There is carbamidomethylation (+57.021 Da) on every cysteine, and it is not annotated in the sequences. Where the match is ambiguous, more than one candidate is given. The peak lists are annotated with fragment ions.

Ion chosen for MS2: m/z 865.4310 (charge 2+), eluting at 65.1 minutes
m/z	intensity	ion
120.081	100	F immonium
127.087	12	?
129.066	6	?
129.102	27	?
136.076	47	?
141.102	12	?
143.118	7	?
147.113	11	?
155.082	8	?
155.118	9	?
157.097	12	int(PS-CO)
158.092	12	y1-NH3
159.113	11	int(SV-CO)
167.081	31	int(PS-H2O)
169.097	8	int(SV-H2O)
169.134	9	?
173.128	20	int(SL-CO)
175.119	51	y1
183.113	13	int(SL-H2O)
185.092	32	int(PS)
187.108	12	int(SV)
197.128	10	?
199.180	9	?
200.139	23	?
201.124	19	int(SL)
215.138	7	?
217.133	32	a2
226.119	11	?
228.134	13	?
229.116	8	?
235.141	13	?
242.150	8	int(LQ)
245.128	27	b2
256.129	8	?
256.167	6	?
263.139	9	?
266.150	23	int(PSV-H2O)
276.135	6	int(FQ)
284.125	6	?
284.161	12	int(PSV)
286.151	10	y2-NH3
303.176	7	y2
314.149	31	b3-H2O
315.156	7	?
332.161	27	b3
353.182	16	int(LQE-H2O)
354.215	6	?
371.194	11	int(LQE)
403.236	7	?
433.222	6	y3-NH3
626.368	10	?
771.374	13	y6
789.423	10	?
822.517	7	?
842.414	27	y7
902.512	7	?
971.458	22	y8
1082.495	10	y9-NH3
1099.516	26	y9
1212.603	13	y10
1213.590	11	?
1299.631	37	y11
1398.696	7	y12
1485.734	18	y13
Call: FPSVSLQEASSFFQR (confidence 99%)
Calculated monoisotopic mass: 1728.8471 Da | Error: +0.2 ppm | Backbone bonds with an ion: 10 of 14 | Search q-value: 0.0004

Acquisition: Digestion: trypsin. Which fragmentation method? HCD.